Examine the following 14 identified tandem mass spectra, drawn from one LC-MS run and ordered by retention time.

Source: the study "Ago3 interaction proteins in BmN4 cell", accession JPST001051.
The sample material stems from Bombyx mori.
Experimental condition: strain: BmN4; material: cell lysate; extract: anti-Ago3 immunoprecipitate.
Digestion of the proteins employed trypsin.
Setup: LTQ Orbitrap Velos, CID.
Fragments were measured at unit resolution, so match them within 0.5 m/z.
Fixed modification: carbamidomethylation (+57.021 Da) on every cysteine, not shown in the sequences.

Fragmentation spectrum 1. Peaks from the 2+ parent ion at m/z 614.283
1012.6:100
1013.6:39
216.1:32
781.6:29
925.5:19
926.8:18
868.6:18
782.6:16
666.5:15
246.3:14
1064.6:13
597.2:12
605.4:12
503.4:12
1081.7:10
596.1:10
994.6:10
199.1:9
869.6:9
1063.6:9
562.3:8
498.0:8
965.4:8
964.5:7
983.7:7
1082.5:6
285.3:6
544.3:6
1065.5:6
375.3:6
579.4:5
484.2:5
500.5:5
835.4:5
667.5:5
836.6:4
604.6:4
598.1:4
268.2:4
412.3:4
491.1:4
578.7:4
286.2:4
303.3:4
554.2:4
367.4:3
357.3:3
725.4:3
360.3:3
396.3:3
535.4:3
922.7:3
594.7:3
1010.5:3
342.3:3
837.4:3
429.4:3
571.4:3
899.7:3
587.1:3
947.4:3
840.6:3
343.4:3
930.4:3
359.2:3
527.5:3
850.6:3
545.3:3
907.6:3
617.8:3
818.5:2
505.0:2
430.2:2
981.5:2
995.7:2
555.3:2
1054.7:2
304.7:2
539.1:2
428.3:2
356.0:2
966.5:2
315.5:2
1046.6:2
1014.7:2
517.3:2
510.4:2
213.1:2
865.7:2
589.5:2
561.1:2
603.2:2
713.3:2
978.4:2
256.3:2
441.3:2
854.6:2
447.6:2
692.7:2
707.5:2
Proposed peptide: TNSGSDYQEVK - 99%
Peak labels: 1012.6 = y9; 1013.6 = y9 13C; 216.1 = b2; 781.6 = y6; 925.5 = y8; 868.6 = y7; 782.6 = y6 13C; 666.5 = y5; 246.3 = y2; 1064.6 = b10-NH3; 605.4 = prec-H2O++; 503.4 = y4; 1081.7 = b10; 994.6 = y9-H2O; 199.1 = b2-NH3; 869.6 = y7 13C; 1063.6 = b10-H2O; 562.3 = b6; 498.0 = y9-H2O++; 965.4 = b9-NH3; 964.5 = b9-H2O; 1082.5 = b10 13C; 285.3 = b3-H2O; 544.3 = b6-H2O; 1065.5 = b10-NH3 13C; 375.3 = y3; 835.4 = b8-H2O; 667.5 = y5 13C; 303.3 = b3; 357.3 = y3-H2O; 725.4 = b7; 360.3 = b4; 342.3 = b4-H2O; 429.4 = b5-H2O; 850.6 = y7-H2O; 907.6 = y8-H2O; 995.7 = y9-H2O 13C; 966.5 = b9-NH3 13C

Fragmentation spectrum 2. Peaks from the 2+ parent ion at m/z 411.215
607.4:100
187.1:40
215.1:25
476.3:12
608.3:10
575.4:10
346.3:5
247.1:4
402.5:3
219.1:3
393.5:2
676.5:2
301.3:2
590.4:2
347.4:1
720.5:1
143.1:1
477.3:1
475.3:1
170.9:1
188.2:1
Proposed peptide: TLMNTNK - 95%
Peak labels: 607.4 = y5; 187.1 = a2; 215.1 = b2; 476.3 = y4; 608.3 = y5 13C; 346.3 = b3; 402.5 = prec-H2O++; 477.3 = y4 13C

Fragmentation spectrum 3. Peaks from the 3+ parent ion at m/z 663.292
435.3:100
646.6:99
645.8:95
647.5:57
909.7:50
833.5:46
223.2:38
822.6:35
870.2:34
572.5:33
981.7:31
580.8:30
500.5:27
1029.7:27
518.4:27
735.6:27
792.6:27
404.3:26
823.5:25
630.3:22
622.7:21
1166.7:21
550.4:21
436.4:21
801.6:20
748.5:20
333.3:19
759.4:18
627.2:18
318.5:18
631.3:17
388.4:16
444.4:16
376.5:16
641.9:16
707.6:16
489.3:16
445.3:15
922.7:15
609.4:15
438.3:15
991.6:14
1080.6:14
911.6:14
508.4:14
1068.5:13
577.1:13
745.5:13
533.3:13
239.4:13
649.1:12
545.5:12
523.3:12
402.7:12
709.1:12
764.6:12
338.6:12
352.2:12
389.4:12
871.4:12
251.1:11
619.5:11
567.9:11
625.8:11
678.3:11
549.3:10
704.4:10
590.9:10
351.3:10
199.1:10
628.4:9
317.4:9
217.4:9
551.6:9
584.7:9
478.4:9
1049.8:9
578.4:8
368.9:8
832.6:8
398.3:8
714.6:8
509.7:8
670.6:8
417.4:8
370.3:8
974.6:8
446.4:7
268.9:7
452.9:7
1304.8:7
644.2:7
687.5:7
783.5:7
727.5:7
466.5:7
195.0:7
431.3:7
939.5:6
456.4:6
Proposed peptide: SYHGSSSGSASASSYHPYR - 99%
Peak labels: 435.3 = y3; 909.7 = y7; 223.2 = a2 or b4++; 822.6 = y6; 572.5 = y4; 735.6 = y5; 1166.7 = b13; 436.4 = y3 13C; 388.4 = b3; 641.9 = y12++; 709.1 = b15++; 619.5 = b6; 370.3 = b3-H2O; 195.0 = b3++

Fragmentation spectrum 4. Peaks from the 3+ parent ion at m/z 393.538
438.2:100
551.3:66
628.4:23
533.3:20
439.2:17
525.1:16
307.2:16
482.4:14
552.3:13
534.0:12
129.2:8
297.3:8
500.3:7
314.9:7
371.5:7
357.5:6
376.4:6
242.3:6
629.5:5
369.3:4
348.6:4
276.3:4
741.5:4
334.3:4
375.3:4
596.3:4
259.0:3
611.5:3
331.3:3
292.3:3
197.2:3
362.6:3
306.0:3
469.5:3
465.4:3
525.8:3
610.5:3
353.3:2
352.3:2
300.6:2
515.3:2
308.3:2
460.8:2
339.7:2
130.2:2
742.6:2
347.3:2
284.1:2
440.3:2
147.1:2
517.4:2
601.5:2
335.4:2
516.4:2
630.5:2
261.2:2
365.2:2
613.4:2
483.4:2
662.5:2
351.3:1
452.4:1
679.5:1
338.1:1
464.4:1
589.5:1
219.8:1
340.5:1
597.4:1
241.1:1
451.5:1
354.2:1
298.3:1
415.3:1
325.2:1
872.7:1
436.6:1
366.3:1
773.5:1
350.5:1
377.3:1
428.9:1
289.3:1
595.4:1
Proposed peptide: IKEEQLMCK - 99%
Peak labels: 438.2 = y3; 551.3 = y4; 628.4 = b5; 533.3 = y8++; 439.2 = y3 13C; 307.2 = y2; 482.4 = b4-H2O; 552.3 = y4 13C; 129.2 = y1-H2O; 500.3 = b4; 314.9 = b5++; 242.3 = b2; 629.5 = b5 13C; 276.3 = y4++; 741.5 = b6; 353.3 = b3-H2O; 742.6 = b6 13C; 483.4 = b4-H2O 13C

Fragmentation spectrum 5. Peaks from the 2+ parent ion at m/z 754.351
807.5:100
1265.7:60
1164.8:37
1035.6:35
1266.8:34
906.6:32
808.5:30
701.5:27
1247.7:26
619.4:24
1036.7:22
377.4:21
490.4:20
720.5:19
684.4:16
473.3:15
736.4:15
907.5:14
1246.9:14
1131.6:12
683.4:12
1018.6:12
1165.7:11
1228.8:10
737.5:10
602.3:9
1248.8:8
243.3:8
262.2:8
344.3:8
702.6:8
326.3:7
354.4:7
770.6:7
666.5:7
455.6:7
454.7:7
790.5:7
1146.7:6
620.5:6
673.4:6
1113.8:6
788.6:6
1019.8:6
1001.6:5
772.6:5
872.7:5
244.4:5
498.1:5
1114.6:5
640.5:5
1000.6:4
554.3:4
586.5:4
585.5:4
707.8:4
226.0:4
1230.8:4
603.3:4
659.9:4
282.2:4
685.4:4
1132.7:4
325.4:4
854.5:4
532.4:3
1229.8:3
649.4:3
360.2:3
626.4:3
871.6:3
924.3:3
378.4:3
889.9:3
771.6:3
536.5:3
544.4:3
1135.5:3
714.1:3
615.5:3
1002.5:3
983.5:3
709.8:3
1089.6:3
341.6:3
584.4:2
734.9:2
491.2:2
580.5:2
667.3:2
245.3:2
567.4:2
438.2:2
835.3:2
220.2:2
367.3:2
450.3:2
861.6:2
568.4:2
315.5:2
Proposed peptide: NQTEEVSTEIDSR - 99%
Peak labels: 807.5 = y7; 1265.7 = y11; 1164.8 = y10; 1035.6 = y9; 1266.8 = y11 13C; 906.6 = y8; 808.5 = y7 13C; 701.5 = b6; 1247.7 = y11-H2O; 619.4 = y5; 1036.7 = y9 13C; 377.4 = y3; 490.4 = y4; 720.5 = y6; 684.4 = b6-NH3; 473.3 = b4; 907.5 = y8 13C; 1131.6 = b10; 683.4 = b6-H2O; 1018.6 = b9; 1165.7 = y10 13C; 602.3 = b5; 1248.8 = y11-H2O 13C; 243.3 = b2; 262.2 = y2; 344.3 = b3; 326.3 = b3-H2O; 790.5 = y7-NH3; 1146.7 = y10-H2O; 620.5 = y5 13C; 673.4 = a6; 788.6 = b7; 1019.8 = b9 13C; 1001.6 = b9-NH3; 1000.6 = b9-H2O; 603.3 = b5 13C; 685.4 = b6-NH3 13C; 1132.7 = b10 13C; 360.2 = y3-NH3; 871.6 = b8-H2O; 378.4 = y3 13C; 1002.5 = b9-NH3 13C; 584.4 = b5-H2O; 491.2 = y4 13C; 861.6 = a8

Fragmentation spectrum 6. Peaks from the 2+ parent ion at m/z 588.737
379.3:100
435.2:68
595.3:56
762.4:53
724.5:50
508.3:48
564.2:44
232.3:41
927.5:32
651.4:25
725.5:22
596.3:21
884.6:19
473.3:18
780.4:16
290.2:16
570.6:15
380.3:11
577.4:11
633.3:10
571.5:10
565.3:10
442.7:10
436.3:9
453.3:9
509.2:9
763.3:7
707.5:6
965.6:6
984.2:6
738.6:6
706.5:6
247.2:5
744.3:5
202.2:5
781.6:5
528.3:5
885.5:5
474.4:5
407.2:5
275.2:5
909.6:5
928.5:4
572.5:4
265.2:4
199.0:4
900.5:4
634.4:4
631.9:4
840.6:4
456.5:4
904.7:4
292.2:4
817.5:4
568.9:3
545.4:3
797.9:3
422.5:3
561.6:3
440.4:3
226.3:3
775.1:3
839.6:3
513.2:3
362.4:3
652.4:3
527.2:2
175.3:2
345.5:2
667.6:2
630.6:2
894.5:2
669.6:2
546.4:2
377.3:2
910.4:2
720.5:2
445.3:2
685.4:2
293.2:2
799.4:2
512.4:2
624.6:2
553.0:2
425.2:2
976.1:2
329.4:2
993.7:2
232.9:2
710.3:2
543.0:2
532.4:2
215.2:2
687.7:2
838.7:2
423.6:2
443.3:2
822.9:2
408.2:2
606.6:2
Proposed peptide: EYCESEFGR - 99%
Peak labels: 379.3 = y3; 435.2 = b3-H2O; 595.3 = y5; 724.5 = y6; 508.3 = y4; 564.2 = b4-H2O; 232.3 = y2; 927.5 = b7-H2O; 651.4 = b5-H2O; 725.5 = y6 13C; 596.3 = y5 13C; 884.6 = y7; 780.4 = b6-H2O; 380.3 = y3 13C; 577.4 = y5-H2O; 565.3 = b4-H2O 13C; 442.7 = y7++; 436.3 = b3-H2O 13C; 453.3 = b3; 509.2 = y4 13C; 707.5 = y6-NH3; 706.5 = y6-H2O; 781.6 = b6-H2O 13C; 885.5 = y7 13C; 275.2 = b2-H2O; 928.5 = b7-H2O 13C; 265.2 = a2; 652.4 = b5-H2O 13C; 175.3 = y1

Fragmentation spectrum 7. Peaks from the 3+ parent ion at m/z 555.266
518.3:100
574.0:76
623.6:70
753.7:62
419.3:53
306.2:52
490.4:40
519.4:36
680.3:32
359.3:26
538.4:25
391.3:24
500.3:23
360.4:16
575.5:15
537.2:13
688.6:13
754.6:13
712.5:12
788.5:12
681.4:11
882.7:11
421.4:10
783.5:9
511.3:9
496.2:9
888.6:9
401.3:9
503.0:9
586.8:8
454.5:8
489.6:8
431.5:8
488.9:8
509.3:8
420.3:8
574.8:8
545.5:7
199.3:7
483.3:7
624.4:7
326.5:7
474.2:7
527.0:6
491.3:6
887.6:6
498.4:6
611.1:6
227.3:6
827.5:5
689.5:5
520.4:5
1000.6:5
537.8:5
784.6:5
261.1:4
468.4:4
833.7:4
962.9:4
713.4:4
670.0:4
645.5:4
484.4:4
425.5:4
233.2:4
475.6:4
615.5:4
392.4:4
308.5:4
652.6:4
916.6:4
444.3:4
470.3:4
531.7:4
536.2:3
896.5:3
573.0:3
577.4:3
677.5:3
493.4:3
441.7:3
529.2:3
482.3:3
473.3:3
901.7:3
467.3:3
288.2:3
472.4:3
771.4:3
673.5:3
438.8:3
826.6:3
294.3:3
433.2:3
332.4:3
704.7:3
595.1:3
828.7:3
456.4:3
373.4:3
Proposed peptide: SAM[Oxidation]IVGIDSYHDPSR - 99%
Peak labels: 518.3 = b5; 574.0 = y10++; 623.6 = y11++; 753.7 = y13++; 419.3 = b4; 306.2 = b3; 490.4 = a5; 519.4 = b5 13C; 680.3 = y12++; 359.3 = y3; 391.3 = a4; 500.3 = b5-H2O; 575.5 = b6; 688.6 = b7; 401.3 = b4-H2O; 503.0 = y13+++; 488.9 = y8++; 420.3 = b4 13C; 474.2 = y4; 689.5 = b7 13C

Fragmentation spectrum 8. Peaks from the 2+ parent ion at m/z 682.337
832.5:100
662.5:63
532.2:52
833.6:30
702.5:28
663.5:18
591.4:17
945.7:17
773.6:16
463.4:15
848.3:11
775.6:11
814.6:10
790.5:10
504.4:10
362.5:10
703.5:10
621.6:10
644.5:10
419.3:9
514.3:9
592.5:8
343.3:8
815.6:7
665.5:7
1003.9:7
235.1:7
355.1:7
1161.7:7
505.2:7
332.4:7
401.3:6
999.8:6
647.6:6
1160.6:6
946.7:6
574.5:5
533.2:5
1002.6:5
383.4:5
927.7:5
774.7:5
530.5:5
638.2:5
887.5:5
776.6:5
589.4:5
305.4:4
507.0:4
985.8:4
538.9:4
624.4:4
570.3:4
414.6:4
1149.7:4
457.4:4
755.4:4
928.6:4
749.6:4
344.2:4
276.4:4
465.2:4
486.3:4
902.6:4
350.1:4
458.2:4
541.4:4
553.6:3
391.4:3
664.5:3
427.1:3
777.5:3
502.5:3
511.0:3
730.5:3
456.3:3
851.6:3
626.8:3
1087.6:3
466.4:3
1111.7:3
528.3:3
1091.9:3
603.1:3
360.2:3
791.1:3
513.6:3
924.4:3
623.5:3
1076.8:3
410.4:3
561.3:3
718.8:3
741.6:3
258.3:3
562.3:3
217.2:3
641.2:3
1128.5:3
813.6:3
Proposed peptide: GDDMIGIAQTGTGK - 90%
Peak labels: 832.5 = y9; 662.5 = y7; 532.2 = b5; 833.6 = y9 13C; 702.5 = b7; 663.5 = y7 13C; 591.4 = y6; 945.7 = y10; 773.6 = b8; 463.4 = y5; 775.6 = y8; 814.6 = y9-H2O; 504.4 = a5; 362.5 = y4; 703.5 = b7 13C; 644.5 = y7-H2O; 419.3 = b4; 514.3 = b5-H2O; 592.5 = y6 13C; 401.3 = b4-H2O; 1160.6 = b12; 946.7 = y10 13C; 574.5 = y6-NH3; 533.2 = b5 13C; 1002.6 = b10; 927.7 = y10-H2O; 774.7 = b8 13C; 776.6 = y8 13C; 589.4 = b6; 305.4 = y3; 1076.8 = y11

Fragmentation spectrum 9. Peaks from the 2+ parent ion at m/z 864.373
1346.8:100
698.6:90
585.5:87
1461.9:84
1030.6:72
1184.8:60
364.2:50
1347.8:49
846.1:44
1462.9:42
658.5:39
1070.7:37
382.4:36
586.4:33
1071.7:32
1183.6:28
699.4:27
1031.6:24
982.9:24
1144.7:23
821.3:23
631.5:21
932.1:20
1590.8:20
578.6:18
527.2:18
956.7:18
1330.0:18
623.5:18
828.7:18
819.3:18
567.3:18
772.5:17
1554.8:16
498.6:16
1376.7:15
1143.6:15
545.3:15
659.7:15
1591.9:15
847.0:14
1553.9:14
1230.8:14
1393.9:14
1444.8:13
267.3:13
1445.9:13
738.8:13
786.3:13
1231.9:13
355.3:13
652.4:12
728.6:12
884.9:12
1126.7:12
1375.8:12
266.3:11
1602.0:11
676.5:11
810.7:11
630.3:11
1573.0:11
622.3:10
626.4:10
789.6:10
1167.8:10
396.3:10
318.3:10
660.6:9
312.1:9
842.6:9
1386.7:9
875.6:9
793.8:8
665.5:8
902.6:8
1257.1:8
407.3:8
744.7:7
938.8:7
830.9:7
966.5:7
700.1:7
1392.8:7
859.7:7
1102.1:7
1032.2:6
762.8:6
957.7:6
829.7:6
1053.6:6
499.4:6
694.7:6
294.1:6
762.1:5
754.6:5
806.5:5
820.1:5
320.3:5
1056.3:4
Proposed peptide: HEDYLNEELSYCR - 99%
Peak labels: 1346.8 = y10; 698.6 = y5; 585.5 = y4; 1461.9 = y11; 1030.6 = b8; 364.2 = b3-H2O; 1347.8 = y10 13C; 1462.9 = y11 13C; 658.5 = b5; 1070.7 = y8; 382.4 = b3; 586.4 = y4 13C; 1071.7 = y8 13C; 699.4 = y5 13C; 1031.6 = b8 13C; 1590.8 = y12; 956.7 = y7; 772.5 = b6; 1554.8 = b12 13C; 1376.7 = b11-NH3; 1143.6 = b9; 545.3 = b4; 659.7 = b5 13C; 1591.9 = y12 13C; 1553.9 = b12; 1230.8 = b10; 1444.8 = y11-NH3; 267.3 = b2; 1445.9 = y11-NH3 13C; 1231.9 = b10 13C; 1126.7 = b9-NH3; 1375.8 = b11-H2O; 957.7 = y7 13C; 1053.6 = y8-NH3; 754.6 = b6-H2O

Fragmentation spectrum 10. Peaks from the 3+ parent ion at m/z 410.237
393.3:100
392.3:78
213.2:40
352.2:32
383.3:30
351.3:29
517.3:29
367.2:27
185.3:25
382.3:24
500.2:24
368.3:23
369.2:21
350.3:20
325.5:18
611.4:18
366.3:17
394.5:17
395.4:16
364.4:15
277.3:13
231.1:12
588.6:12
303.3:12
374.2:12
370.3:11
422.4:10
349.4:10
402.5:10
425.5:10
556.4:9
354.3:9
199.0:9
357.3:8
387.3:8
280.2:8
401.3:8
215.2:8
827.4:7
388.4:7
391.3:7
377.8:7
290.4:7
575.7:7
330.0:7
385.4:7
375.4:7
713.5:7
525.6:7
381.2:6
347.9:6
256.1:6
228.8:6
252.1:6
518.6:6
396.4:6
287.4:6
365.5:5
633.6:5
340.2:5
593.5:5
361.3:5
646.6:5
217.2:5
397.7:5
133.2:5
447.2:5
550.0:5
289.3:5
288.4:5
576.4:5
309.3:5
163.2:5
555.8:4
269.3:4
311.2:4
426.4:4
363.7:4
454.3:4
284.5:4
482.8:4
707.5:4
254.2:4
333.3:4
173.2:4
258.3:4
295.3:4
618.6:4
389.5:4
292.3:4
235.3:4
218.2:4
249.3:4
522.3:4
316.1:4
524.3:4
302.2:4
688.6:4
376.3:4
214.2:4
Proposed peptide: VILVDATDVQR - 95%
Peak labels: 213.2 = b2; 517.3 = y4; 185.3 = a2; 611.4 = b6; 303.3 = y2; 425.5 = b4; 827.4 = b8

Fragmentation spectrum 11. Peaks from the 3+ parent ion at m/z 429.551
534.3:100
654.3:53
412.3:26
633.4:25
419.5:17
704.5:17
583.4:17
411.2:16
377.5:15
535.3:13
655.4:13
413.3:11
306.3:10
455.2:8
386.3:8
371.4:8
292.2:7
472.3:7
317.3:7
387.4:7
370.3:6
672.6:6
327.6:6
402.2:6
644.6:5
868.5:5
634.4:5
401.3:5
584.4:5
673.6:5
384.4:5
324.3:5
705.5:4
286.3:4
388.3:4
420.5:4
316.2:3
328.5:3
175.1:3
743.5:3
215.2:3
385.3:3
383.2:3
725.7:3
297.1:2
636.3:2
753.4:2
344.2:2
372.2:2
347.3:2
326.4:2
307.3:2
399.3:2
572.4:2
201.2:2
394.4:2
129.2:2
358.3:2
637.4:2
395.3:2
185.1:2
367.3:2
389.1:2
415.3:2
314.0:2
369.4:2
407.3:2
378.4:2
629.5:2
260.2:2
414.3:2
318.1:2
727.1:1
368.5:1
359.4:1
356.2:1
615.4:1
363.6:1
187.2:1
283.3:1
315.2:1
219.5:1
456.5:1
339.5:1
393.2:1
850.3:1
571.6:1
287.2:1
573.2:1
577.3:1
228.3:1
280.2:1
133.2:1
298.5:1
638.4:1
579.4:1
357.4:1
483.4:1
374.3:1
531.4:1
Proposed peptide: HSVMQAVDIMR - 99%
Peak labels: 534.3 = y4; 654.3 = b6; 633.4 = y5; 419.5 = y3; 704.5 = y6; 583.4 = b5; 377.5 = b7++; 535.3 = y4 13C; 655.4 = b6 13C; 306.3 = y2; 455.2 = b4; 292.2 = b5++; 317.3 = y5++; 402.2 = y3-NH3; 868.5 = b8; 634.4 = y5 13C; 401.3 = y3-H2O; 584.4 = b5 13C; 324.3 = b3; 705.5 = y6 13C; 420.5 = y3 13C; 175.1 = y1; 753.4 = b7

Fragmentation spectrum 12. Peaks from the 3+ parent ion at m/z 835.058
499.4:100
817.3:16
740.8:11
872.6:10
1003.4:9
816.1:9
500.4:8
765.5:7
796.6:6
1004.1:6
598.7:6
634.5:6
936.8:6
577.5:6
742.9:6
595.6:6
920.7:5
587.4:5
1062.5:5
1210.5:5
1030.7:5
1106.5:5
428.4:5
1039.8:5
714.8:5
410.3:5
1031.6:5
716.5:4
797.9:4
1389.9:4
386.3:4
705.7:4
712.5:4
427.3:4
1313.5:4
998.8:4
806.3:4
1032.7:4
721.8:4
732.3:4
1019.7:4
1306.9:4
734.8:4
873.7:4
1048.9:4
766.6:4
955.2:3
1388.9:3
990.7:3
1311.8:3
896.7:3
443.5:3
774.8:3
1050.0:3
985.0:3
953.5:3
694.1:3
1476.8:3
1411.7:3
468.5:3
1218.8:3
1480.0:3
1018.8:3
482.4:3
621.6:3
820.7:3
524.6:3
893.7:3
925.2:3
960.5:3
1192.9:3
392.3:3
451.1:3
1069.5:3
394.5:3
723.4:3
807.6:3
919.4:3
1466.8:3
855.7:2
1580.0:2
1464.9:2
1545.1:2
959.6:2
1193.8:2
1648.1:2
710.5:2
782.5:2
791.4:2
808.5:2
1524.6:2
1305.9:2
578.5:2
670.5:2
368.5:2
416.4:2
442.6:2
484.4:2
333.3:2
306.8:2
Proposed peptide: GGPSQPAPSSSDIDTFSCNVPNRI - 90%
Peak labels: 499.4 = y4; 872.6 = y7; 1003.4 = b20++; 500.4 = y4 13C; 712.5 = y6; 427.3 = b5; 873.7 = y7 13C; 955.2 = y17++; 990.7 = y18++; 959.6 = y8

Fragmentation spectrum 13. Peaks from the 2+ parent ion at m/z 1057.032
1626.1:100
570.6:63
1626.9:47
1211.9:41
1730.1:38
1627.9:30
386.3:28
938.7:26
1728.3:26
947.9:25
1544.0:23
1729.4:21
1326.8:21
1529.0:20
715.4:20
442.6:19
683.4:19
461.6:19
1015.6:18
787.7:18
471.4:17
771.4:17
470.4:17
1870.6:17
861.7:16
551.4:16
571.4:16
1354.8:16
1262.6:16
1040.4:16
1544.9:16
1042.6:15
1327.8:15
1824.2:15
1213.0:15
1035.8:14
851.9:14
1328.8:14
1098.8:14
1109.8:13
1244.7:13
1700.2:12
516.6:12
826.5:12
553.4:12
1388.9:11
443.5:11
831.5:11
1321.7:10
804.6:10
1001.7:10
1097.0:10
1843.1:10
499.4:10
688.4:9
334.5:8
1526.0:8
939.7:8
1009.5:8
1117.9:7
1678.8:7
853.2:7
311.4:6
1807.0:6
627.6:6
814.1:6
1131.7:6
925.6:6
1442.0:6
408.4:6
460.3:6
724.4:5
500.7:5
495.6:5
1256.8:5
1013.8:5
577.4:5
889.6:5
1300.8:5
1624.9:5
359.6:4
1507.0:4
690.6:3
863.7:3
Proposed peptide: VGMVTPSDDLCSPAIAINPR - 99%
Peak labels: 1626.1 = y15; 570.6 = y5; 1626.9 = y15 13C; 1211.9 = y11; 386.3 = y3; 938.7 = y9; 1728.3 = b17; 1544.0 = b15; 1729.4 = b17 13C; 1326.8 = y12; 1529.0 = y14; 683.4 = y6; 1015.6 = b10; 787.7 = b8; 470.4 = b5-H2O; 571.4 = y5 13C; 1262.6 = b12; 1544.9 = b15 13C; 1327.8 = y12 13C; 1824.2 = b18-H2O; 1213.0 = y11 13C; 851.9 = y8; 1098.8 = y10; 1244.7 = b12-H2O; 499.4 = y4; 1526.0 = b15-H2O; 939.7 = y9 13C; 1442.0 = y13; 460.3 = a5; 359.6 = a4

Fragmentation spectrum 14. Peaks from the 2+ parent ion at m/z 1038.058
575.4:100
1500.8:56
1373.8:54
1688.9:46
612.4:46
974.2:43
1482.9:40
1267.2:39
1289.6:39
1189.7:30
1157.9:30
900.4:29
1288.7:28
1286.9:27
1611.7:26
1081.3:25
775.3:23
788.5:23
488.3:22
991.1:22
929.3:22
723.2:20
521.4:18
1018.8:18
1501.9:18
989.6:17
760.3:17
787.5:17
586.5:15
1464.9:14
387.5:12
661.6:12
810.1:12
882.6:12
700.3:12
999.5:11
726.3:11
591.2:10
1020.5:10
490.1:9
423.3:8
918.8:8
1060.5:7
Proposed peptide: CLIDSLSEGDVVLVSVELK - 90%
Peak labels: 575.4 = y5; 1500.8 = b14; 1373.8 = y13; 1688.9 = y16; 1482.9 = b14-H2O; 1189.7 = b11; 1157.9 = y11; 900.4 = b8-H2O; 1288.7 = b12; 1286.9 = y12; 488.3 = y4; 1501.9 = b14 13C; 787.5 = y7 or y15++